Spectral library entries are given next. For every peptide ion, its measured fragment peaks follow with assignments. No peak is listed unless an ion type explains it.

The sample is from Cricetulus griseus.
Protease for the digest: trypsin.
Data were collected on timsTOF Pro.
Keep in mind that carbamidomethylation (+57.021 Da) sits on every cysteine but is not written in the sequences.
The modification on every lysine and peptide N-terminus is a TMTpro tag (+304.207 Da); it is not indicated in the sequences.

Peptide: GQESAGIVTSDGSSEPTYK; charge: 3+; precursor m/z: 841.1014
<pre>
pic 102.056 / 42 "imm E"
pic 136.076 / 36 "imm Y"
pic 145.062 / 45 "int(GS)"
pic 201.124 / 29 "int(VT)"
pic 203.066 / 40 "int(SD)"
pic 406.746 / 76 "y4^2"
pic 451.320 / 153 "y1"
pic 614.384 / 251 "y2"
pic 619.345 / 59 "b3"
pic 706.366 / 130 "b4"
pic 715.431 / 141 "y3"
pic 760.386 / 24 "b5-NH3"
pic 777.402 / 129 "b5"
pic 779.394 / 40 "y12-NH3^2"
pic 812.481 / 1000 "y4"
pic 834.426 / 551 "b6"
pic 919.511 / 49 "a7"
pic 923.510 / 54 "y5-H2O"
pic 941.534 / 88 "y5"
pic 947.510 / 680 "b7"
pic 1046.579 / 128 "b8"
pic 1147.638 / 62 "b9"
pic 1331.679 / 38 "b11-H2O"
</pre>
Confidence: near certain

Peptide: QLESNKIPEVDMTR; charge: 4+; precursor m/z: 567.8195
<pre>
pic 407.208 / 116 "y3"
pic 433.275 / 1000 "b1"
pic 546.360 / 293 "b2"
pic 621.306 / 194 "y5"
pic 732.335 / 196 "y6-H2O"
pic 762.426 / 288 "b4"
pic 847.399 / 830 "y7"
pic 876.486 / 91 "b5"
pic 1308.782 / 736 "b6"
</pre>
Confidence: near certain

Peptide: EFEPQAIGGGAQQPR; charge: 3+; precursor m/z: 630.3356
<pre>
pic 120.080 / 299 "imm F"
pic 175.121 / 152 "y1"
pic 255.145 / 22 "y2-NH3"
pic 406.261 / 22 "a1"
pic 434.256 / 145 "b1"
pic 553.328 / 74 "a2"
pic 581.325 / 315 "b2"
pic 656.342 / 37 "y6"
pic 682.378 / 178 "a3"
pic 692.354 / 29 "b3-H2O"
pic 710.366 / 1000 "b3"
pic 713.369 / 201 "y7"
pic 770.389 / 861 "y8"
pic 807.417 / 55 "b4"
pic 883.478 / 153 "y9"
pic 907.480 / 34 "a5"
pic 935.483 / 52 "b5"
pic 937.491 / 23 "y10-NH3"
pic 954.510 / 136 "y10"
pic 1006.511 / 37 "b6"
</pre>
Confidence: near certain

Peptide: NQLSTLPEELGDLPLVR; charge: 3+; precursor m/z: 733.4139
<pre>
pic 112.086 / 110 "imm R-NH3"
pic 158.093 / 209 "y1-NH3"
pic 175.120 / 239 "y1"
pic 183.148 / 302 "int(LP-CO)"
pic 199.108 / 385 "int(PE-CO)"
pic 211.143 / 113 "int(LP)"
pic 227.105 / 336 "int(PE)"
pic 257.162 / 717 "y2-NH3"
pic 286.139 / 64 "int(LGD)"
pic 419.264 / 169 "b1"
pic 467.296 / 131 "y4-NH3"
pic 484.321 / 444 "y4"
pic 530.288 / 95 "b2-NH3"
pic 547.316 / 938 "b2"
pic 597.406 / 707 "y5"
pic 660.400 / 386 "b3"
pic 712.425 / 143 "y6"
pic 729.425 / 198 "b4-H2O"
pic 747.432 / 458 "b4"
pic 769.458 / 1000 "y7"
pic 830.468 / 599 "b5-H2O"
pic 848.476 / 596 "b5"
pic 882.536 / 204 "y8"
pic 943.568 / 185 "b6-H2O"
pic 961.579 / 136 "b6"
pic 1011.586 / 163 "y9"
pic 1237.695 / 236 "y11"
</pre>
Confidence: near certain